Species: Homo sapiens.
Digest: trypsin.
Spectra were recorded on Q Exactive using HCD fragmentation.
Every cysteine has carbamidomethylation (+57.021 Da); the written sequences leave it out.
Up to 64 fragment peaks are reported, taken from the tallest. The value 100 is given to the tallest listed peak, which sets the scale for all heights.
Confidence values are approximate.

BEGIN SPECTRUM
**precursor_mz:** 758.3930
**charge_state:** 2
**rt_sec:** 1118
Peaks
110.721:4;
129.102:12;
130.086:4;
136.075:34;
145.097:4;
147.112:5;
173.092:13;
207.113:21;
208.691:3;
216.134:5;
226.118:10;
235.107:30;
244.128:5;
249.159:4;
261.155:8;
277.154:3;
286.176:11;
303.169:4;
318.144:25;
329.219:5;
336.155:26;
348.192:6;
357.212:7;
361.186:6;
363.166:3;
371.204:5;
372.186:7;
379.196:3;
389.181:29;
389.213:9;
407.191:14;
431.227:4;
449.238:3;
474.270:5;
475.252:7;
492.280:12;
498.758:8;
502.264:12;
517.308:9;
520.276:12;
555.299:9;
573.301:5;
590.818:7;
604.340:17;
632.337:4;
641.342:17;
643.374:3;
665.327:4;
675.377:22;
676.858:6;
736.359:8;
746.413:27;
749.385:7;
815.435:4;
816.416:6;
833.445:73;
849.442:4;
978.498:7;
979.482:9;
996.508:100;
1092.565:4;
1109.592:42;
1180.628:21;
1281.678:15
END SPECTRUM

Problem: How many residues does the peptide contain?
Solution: Peptide length = 14 residues.

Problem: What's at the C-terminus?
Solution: K (lysine).

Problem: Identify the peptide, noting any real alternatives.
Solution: YATALYSAASKQNK 0.99

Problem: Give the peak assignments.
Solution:
- y1+, 147.112
- y2+, 261.155
- y3+, 389.213
- y4+, 517.308
- y5+, 604.340
- y6+, 675.377
- y7+, 746.413
- y8+, 833.445
- y9+, 996.508
- y9++, 498.758
- y10+, 1109.592
- y10++, 555.299
- y11+, 1180.628
- y11++, 590.818
- y12+, 1281.678
- y12++, 641.342
- y13++, 676.858
- b2+, 235.107
- b3+, 336.155
- b4+, 407.191
- b5+, 520.276
- y1-H2O+, 129.102
- y1-NH3+, 130.086
- y2-NH3+, 244.128
- y3-H2O+, 371.204
- y3-NH3+, 372.186
- y8-H2O+, 815.435
- y8-NH3+, 816.416
- y9-H2O+, 978.498
- y9-NH3+, 979.482
- y10-NH3+, 1092.565
- y12-H2O++, 632.337
- b3-H2O+, 318.144
- b4-H2O+, 389.181
- b5-H2O+, 502.264
- b6-H2O+, 665.327
- a2+, 207.113
- a4+, 379.196
- a5+, 492.280
- prec-H2O++, 749.385
- int(AT-CO), 145.097
- int(AT), 173.092
- int(SK), 216.134
- int(LY-CO), 249.159
- int(LY), 277.154
- int(TAL), 286.176
- int(ALY), 348.192
- int(ATAL), 357.212
- int(TALY), 449.238
- imm Y, 136.075

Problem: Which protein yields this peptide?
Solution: ATP synthase peripheral stalk subunit OSCP, mitochondrial (ATP5PO, P48047), residues 41 to 54.

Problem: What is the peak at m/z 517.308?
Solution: At m/z 517.308: y4+, corresponding to the last 4 residues (KQNK), charge 1+.

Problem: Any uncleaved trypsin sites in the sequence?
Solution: It contains 1, located after K11.